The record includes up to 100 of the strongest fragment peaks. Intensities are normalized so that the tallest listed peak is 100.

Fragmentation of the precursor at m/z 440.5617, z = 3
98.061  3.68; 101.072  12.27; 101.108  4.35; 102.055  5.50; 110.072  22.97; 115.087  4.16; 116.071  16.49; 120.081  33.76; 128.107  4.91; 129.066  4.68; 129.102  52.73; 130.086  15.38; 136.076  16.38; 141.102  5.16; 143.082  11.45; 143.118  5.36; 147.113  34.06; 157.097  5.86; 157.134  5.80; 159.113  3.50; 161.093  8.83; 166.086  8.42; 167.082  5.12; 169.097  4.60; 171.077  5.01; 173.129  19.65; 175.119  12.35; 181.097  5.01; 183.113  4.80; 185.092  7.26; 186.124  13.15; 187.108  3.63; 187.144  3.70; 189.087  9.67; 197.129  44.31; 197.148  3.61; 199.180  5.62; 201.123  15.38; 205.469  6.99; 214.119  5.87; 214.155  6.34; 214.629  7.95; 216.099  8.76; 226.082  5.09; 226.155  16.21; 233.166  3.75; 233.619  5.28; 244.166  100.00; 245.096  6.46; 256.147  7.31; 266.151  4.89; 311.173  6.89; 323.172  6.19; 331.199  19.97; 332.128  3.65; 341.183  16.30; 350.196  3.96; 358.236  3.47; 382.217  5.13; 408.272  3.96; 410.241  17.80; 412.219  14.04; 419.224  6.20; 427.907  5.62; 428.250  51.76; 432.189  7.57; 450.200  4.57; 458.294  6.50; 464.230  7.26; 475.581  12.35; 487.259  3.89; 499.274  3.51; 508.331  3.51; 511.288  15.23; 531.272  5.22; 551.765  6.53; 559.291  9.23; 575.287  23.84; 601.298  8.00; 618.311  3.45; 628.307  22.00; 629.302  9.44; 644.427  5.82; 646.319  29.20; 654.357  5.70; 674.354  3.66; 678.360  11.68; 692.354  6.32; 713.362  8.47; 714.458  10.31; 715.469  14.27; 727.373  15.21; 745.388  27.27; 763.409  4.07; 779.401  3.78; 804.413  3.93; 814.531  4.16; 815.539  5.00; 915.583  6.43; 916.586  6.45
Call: [+57.0215]-KEIM[+15.9949]AQLEER
Estimated confidence: weak, 50%
Close rivals: K[+57.0215]EIM[+15.9949]AQLEER, very weak, 20%; KE[+57.0215]IM[+15.9949]AQLEER, very weak, 15%
Fragment annotation (first sequence): y1 +R 175.119, y5 674.354, y6 +A 745.388, b1 +[+57.0215]-K 186.124, b3 +EI 428.250, b3²⁺ 214.629, b4 +M[+15.9949] 575.287, b5 +A 646.319, y6-H2O 727.373, b3-H2O 410.241, b4-CH4SO 511.288, b5-H2O 628.307, b5-NH3 629.302, p-CH4SO³⁺ 419.224, Imm-Q 101.072, Imm-K 101.108, Imm-E 102.055

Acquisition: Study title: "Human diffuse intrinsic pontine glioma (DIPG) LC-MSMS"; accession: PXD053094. The sample was obtained from Homo sapiens. Proteins were digested with trypsin. Precursors were fragmented using HCD; instrument: Q Exactive HF.